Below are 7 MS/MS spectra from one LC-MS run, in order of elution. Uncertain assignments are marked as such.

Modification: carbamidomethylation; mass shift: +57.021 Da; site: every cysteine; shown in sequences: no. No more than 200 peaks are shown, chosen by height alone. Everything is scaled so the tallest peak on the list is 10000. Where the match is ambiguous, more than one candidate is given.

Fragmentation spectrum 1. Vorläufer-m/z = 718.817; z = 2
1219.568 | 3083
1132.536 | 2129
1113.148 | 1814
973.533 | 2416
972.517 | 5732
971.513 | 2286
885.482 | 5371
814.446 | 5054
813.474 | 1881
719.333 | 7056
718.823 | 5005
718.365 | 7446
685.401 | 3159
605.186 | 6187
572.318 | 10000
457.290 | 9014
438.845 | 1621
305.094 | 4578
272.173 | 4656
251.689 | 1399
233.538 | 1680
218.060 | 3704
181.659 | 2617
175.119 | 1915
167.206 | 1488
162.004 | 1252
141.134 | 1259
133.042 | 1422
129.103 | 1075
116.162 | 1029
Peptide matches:
- CGSCSAEIN[+0.9840]GKPR 99%
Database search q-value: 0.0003 | Source protein: Probable succinate dehydrogenase [iron-sulfur subunit] (Succinic dehydrogenase) (Rv0247c, O53669) | Taxon: Mycobacterium tuberculosis | Order not fixed by the main ion series: C1-G2, G10-K11
Peak assignments: y1 at 175.119, y2 at 272.173, y4 at 457.290, y5 at 572.318, y6 at 685.401, y7 at 814.446, y8 at 885.482, y9 at 972.517, y10 at 1132.536, y11 at 1219.568, b2 at 218.060, b3 at 305.094, b6-H2O at 605.186, a1 at 133.042, precursor++ at 718.823

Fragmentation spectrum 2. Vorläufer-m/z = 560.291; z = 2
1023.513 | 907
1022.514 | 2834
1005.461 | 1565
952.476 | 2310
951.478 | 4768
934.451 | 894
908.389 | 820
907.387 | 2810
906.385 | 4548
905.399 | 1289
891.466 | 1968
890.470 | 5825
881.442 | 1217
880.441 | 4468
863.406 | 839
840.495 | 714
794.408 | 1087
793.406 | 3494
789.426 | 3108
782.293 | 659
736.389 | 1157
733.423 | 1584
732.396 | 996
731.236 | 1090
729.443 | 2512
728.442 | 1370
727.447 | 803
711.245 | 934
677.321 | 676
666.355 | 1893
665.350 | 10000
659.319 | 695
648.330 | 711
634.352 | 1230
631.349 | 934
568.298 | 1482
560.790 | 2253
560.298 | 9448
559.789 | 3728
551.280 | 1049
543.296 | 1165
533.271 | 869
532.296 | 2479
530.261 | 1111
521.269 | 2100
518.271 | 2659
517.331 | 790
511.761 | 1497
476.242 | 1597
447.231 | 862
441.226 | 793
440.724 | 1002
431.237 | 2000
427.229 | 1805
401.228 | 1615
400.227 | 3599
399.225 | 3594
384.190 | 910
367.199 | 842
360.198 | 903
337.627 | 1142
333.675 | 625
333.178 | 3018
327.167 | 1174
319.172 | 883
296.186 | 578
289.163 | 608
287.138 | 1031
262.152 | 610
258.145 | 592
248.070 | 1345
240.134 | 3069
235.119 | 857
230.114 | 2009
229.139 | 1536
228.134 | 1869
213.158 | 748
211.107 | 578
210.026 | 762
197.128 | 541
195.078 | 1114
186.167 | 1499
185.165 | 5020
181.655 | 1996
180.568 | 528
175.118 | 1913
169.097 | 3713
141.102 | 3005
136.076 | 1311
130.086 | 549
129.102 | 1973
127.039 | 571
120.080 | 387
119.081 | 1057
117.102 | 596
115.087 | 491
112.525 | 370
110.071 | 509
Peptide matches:
- PAASGAPHAAGGR 90%
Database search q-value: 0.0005 | Source protein: Bacterioferritin BfrB (bfrB, P9WNE5) | Taxon: Mycobacterium tuberculosis | Order not fixed by the main ion series: none
Peak assignments: y1 at 175.118, y3 at 289.163, y4 at 360.198, y5 at 431.237, y6 at 568.298, y7 at 665.350, y7++ at 333.178, y8 at 736.389, y9 at 793.406, y10 at 880.441, y10++ at 440.724, y11 at 951.478, y11++ at 476.242, y12 at 1022.514, y12++ at 511.761, b2 at 169.097, b3 at 240.134, b4 at 327.167, b5 at 384.190, y10-NH3 at 863.406, y11-NH3 at 934.451, a2 at 141.102, precursor-H2O++ at 551.280, int(AAS) at 230.114, int(PH) at 235.119, int(AASG) at 287.138, imm. H at 110.071, y10++ isotope at 441.226, y7 isotope at 666.355, y9 isotope at 794.408, y10 isotope at 881.442, y11 isotope at 952.476, y12 isotope at 1023.513

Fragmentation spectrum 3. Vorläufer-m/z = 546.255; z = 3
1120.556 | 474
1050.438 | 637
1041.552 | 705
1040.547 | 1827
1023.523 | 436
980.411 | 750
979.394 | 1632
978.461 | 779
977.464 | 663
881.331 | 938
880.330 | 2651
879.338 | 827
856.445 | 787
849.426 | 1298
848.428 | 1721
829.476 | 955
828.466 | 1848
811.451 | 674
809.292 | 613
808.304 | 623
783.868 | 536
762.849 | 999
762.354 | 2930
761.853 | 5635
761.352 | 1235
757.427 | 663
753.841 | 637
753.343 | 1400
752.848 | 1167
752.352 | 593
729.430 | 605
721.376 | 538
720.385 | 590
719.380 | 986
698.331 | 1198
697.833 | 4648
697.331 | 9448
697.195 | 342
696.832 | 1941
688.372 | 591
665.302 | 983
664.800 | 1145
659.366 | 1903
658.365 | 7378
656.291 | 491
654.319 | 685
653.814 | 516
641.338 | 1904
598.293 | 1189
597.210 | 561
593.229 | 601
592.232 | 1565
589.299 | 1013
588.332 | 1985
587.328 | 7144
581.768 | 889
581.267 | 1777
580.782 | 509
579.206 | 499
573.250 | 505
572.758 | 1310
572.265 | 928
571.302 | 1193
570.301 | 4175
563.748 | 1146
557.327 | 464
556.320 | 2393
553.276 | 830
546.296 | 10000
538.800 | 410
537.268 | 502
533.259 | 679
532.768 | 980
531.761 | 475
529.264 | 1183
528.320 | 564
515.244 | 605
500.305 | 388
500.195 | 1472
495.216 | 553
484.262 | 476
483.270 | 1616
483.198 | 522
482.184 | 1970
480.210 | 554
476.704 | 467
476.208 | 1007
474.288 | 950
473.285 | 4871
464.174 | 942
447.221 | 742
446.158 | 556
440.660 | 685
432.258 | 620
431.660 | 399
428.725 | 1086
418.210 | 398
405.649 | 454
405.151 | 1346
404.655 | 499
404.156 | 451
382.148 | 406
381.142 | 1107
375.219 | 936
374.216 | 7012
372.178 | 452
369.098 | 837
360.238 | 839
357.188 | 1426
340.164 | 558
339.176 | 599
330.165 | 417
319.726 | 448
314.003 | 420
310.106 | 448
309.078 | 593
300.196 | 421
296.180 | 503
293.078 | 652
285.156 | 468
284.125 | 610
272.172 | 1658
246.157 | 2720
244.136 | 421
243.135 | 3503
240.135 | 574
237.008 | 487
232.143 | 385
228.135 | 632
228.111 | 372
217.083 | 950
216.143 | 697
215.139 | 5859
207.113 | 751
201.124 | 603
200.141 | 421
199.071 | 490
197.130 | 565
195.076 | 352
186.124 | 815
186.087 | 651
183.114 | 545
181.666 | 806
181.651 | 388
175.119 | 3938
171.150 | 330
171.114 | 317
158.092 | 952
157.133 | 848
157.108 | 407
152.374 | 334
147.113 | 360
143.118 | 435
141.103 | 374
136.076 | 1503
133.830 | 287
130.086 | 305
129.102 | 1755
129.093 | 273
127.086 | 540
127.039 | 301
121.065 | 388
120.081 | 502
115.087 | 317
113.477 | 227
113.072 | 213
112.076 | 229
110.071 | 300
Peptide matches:
- IESENPDAVANVQAR and an aluminium ion in place of three protons (+23.958 Da), position not fixed by the fragments 90%
Source protein: Meromycolate extension acyl carrier protein (acpM, P9WQF3) | Taxon: Mycobacterium tuberculosis
Peak assignments: y1 at 175.119, y2 at 246.157, y3 at 374.216, y4 at 473.285, y5 at 587.328, y6 at 658.365, y7 at 757.427, y8 at 828.466, y10 at 1040.547, b2 at 243.135, b3 at 330.165, b5 at 597.210, b7 at 809.292, b8 at 880.330, b9 at 979.394, b10 at 1050.438, y1-H2O at 157.108, y1-NH3 at 158.092, y3-NH3 at 357.188, y5-NH3 at 570.301, y6-NH3 at 641.338, y8-NH3 at 811.451, y10-NH3 at 1023.523, b5-H2O at 579.206, a2 at 215.139, int(AV-CO) at 143.118, int(AV) at 171.114, int(AN) at 186.087, int(ES-H2O) at 199.071, int(VQ-CO) at 200.141, int(ES) at 217.083, int(VQ) at 228.135, int(PDA) at 284.125, int(VAN) at 285.156, a2 isotope at 216.143, b2 isotope at 244.136, y3 isotope at 375.219, y4 isotope at 474.288, y5-NH3 isotope at 571.302, y5 isotope at 588.332, y6 isotope at 659.366, y8 isotope at 829.476, b8 isotope at 881.331, y10 isotope at 1041.552

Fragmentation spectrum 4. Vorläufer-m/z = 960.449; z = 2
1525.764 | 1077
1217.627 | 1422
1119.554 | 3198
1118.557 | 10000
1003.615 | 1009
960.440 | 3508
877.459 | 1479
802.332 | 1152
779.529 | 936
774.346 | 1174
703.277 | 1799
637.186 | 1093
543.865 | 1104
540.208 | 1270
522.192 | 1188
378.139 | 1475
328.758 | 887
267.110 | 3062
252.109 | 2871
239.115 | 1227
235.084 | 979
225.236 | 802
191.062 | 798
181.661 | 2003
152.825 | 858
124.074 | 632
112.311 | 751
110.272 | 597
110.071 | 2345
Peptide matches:
- HEEGSYVPSGPPGPPEQR 90%
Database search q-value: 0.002 | Source protein: FHA domain-containing protein FhaA (fhaA, P71590) | Taxon: Mycobacterium tuberculosis | Order not fixed by the main ion series: H1-E2, E3-S5, P8-G10, P11-R18
Peak assignments: y8 at 877.459, y11 at 1118.557, y12 at 1217.627, b2 at 267.110, b5 at 540.208, b6 at 703.277, b7 at 802.332, b3-H2O at 378.139, b5-H2O at 522.192, a2 at 239.115, a7 at 774.346, imm. H at 110.071, y11 isotope at 1119.554

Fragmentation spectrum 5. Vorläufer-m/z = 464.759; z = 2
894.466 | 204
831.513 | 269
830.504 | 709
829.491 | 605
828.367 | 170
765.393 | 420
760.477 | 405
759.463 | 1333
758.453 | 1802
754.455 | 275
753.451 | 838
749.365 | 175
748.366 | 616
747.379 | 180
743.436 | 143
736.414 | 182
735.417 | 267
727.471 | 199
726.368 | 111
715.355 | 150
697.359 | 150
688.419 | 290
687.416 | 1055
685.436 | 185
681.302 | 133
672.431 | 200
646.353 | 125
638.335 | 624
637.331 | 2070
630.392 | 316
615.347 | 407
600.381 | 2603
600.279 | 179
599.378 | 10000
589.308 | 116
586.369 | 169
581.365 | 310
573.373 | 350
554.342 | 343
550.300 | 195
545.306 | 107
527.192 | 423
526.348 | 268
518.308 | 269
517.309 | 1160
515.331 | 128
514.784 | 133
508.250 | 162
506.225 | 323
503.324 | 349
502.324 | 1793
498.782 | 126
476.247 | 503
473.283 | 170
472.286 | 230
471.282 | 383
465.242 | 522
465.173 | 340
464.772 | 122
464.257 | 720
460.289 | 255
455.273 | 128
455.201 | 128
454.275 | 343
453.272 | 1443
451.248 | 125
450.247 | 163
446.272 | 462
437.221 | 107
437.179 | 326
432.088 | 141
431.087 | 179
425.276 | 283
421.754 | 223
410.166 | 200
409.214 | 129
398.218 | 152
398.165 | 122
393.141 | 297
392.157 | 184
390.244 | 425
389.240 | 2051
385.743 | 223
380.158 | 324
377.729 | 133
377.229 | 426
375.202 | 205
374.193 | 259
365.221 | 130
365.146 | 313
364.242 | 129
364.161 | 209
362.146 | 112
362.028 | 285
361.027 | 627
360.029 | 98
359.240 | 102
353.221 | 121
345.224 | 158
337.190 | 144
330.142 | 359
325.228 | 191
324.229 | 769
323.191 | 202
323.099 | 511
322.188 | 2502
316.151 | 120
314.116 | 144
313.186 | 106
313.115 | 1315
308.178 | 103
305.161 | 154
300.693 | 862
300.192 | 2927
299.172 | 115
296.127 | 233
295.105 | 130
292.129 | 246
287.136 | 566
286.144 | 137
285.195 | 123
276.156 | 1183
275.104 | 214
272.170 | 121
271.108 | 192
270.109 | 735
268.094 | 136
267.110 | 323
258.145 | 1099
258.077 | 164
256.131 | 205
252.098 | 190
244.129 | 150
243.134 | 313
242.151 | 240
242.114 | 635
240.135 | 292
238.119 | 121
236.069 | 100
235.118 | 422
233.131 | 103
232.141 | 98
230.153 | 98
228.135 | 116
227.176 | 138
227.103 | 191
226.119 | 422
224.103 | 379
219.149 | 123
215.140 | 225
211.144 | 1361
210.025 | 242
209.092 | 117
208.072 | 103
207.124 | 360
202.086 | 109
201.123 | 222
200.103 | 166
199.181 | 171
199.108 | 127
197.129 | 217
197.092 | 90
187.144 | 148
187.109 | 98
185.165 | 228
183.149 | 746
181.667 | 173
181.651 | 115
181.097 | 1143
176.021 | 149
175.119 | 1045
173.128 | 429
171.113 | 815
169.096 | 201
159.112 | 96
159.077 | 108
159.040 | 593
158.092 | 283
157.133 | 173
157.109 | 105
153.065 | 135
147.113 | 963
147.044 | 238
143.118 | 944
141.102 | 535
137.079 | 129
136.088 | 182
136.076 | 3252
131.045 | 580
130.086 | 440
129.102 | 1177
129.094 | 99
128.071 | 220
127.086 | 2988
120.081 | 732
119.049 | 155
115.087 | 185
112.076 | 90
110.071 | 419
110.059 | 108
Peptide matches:
- PGSGAGIIEK 90%
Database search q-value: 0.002 | Source protein: HTH-type transcriptional regulator Rv0792c (Rv0792c, O86331) | Taxon: Mycobacterium tuberculosis | Order not fixed by the main ion series: P1-S3, G4-G6
Peak assignments: y1 at 147.113, y2 at 276.156, y3 at 389.240, y4 at 502.324, b3 at 242.114, y1-H2O at 129.102, y1-NH3 at 130.086, y2-H2O at 258.145, b3-H2O at 224.103, a2 at 127.086, y3 isotope at 390.244, y4 isotope at 503.324

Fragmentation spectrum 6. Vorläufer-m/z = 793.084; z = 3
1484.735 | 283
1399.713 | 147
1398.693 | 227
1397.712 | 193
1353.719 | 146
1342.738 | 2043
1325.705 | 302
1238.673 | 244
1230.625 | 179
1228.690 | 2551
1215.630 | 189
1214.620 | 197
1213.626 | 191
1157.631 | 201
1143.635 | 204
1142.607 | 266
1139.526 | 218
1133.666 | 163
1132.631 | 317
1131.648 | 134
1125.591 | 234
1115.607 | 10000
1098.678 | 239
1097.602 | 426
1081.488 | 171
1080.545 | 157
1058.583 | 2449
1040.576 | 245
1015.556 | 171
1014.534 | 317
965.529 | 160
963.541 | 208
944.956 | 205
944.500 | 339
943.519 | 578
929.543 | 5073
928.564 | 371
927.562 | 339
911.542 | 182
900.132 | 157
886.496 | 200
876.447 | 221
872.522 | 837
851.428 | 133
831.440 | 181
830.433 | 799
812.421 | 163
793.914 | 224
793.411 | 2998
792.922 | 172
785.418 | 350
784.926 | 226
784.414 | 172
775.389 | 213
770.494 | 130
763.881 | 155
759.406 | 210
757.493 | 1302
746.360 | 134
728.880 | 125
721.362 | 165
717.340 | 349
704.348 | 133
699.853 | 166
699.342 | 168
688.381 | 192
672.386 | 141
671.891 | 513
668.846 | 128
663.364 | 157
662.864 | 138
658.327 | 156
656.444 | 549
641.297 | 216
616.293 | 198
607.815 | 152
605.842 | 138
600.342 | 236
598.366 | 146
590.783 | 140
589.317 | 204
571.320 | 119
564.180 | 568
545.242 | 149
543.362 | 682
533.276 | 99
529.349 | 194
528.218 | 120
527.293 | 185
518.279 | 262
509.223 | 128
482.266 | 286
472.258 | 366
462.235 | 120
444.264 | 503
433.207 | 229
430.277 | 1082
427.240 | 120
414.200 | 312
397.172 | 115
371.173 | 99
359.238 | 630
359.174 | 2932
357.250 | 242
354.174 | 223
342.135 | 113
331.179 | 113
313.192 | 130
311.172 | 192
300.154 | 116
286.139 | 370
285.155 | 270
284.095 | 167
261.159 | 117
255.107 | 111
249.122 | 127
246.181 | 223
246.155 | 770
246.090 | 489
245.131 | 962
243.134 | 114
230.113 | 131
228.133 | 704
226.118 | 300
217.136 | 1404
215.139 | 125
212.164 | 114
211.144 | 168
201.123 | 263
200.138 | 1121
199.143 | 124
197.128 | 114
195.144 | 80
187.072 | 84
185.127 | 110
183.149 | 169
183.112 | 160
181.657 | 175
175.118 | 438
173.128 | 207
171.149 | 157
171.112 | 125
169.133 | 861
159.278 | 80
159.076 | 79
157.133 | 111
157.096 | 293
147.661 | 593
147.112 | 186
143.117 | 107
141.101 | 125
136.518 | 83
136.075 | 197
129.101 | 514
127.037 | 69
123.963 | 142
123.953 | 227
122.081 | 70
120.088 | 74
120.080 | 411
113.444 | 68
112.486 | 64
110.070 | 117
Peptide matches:
- MLYALAVGENGGAAESLWALLAR with an M+1 precursor 80%
- another sequence or form 20%
Peak assignments: y1 at 175.118, y2 at 246.155, y3 at 359.238, y5 at 543.362, y8 at 929.543, y9 at 1058.583, b2 at 245.131, b6 at 663.364, y8-H2O at 911.542, y9-H2O at 1040.576, a2 at 217.136, int(AVG) at 228.133, int(VGE) at 286.139, imm. Y at 136.075

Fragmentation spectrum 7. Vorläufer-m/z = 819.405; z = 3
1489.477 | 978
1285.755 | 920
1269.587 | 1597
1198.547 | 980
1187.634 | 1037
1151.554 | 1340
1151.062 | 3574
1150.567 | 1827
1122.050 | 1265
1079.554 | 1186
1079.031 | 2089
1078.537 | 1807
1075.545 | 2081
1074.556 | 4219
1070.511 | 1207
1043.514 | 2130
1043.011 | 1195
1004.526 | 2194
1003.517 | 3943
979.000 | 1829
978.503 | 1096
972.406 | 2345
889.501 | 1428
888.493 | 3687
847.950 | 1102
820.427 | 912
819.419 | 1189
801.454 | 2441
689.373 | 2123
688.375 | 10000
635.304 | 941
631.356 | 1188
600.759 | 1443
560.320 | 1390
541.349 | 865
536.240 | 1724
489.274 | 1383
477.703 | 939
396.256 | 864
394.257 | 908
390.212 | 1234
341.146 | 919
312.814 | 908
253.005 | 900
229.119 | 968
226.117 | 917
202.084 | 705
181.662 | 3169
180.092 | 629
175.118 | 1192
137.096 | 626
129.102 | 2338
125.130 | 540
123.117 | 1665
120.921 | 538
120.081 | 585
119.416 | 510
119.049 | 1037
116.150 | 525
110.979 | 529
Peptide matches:
- GVGSAENFSVVEALADSLGAAVGASR + a sodium ion in place of a proton (+21.982 Da) (site open) 90%
Source protein: Electron transfer flavoprotein subunit alpha (etfA, P9WNG9) | Taxon: Mycobacterium tuberculosis
Peak assignments: y1 at 175.118, y4 at 390.212, y5 at 489.274, y6 at 560.320, y7 at 631.356, y8 at 688.375, y9 at 801.454, y10 at 888.493, y11 at 1003.517, y12 at 1074.556, y13 at 1187.634, y18++ at 847.950, y20++ at 978.503, y21++ at 1043.011, y22++ at 1078.537, y23++ at 1122.050, y24++ at 1150.567, b12 at 1198.547, b13 at 1269.587, a2 at 129.102, imm. F at 120.081, y8 isotope at 689.373, y10 isotope at 889.501, y20++ isotope at 979.000, y11 isotope at 1004.526, y21++ isotope at 1043.514, y22++ isotope at 1079.031, y24++ isotope at 1151.062, y24++ 2nd isotope at 1151.554

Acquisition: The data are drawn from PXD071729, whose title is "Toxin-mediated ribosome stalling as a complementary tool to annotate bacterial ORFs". Sample species: Mycobacterium tuberculosis H37Rv. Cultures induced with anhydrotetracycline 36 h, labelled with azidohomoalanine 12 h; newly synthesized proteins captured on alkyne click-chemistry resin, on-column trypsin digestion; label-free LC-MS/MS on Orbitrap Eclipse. Digestion enzyme: trypsin. Data were collected on Orbitrap Eclipse.